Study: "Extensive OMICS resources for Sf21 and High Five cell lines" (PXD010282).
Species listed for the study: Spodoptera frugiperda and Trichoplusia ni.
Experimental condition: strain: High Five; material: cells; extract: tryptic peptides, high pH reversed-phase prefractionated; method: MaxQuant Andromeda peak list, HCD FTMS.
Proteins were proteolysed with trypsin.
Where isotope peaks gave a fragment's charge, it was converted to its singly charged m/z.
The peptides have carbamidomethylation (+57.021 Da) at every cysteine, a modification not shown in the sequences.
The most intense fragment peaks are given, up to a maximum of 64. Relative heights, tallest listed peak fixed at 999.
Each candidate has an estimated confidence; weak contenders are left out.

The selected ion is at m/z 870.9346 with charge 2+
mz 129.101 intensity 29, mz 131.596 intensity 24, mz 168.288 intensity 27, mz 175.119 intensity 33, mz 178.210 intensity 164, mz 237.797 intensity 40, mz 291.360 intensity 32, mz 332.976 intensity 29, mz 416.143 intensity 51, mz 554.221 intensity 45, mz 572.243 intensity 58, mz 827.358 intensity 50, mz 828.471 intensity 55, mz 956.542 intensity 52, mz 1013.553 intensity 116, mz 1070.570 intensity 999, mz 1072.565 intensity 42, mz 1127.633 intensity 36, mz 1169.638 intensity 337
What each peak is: 129.101 -> a2 | 175.119 -> y1 | 554.221 -> b7-H2O | 828.471 -> y10 | 956.542 -> y12 | 1013.553 -> y13 | 1070.570 -> y14 | 1169.638 -> y15
Peptide call: GVDGDGAVGGGAAGALAAAGAR - 90%
Modified residues: none; Chemical formula: C70H117N25O27; Theoretical neutral mass: 1739.8551 Da; Matched intensity: 75%; Backbone bonds with an ion: 6 of 21; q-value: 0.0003; Protein match: Protein split ends isoform X1 (LOC113492996, A0A7E5VE49); Protein positions: 3711-3732; Observed mass: 1739.855 Da